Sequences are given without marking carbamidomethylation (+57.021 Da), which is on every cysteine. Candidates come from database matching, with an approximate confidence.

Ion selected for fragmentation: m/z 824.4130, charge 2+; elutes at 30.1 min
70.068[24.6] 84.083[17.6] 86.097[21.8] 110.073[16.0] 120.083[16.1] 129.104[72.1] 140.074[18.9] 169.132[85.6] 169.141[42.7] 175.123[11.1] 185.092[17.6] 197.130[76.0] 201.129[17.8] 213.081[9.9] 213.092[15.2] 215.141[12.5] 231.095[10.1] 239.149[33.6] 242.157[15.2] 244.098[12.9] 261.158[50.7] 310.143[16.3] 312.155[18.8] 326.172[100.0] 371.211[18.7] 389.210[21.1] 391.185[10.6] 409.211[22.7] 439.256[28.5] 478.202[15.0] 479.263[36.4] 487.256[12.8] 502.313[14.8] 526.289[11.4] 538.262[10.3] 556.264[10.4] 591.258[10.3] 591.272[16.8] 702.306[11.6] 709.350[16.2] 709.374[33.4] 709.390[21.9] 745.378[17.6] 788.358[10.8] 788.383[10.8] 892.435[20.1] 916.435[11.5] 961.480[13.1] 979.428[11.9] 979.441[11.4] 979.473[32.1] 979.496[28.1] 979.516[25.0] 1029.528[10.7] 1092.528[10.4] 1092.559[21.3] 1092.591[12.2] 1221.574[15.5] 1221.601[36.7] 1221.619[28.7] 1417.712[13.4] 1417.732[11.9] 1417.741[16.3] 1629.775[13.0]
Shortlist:
1) ETPVELSFDQIQKN (firm, 99%)
Elemental formula: C72H114N18O26; Calculated monoisotopic mass: 1646.8152 Da; Precursor error: -2.3 ppm; Bonds covered: 8 of 13; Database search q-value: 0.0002; Protein's organism: Streptomyces globisporus
Ions assigned:
ion	m/z
y2	261.16
y12++	709.37
y8	979.47
y10	1221.62
P immonium	70.07
b4-H2O	409.21
L/I immonium	86.10
y9	1092.56
y3	389.21
y7	892.44
y6	745.38
b3-H2O	310.14
F immonium	120.08
y8-H2O	961.48
y12	1417.73
b5	556.26
y9-NH3++	538.26
b2	231.10

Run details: The sample derives from Streptomyces globisporus. Conditions of this sample: material: mycelium; setting: rhizosphere isolate of wild medicinal plants; medium: ISP-4 broth; time: 3 days growth; extract: intracellular proteins, tryptic digest. Proteolysis: trypsin. These spectra were measured on TripleTOF 5600.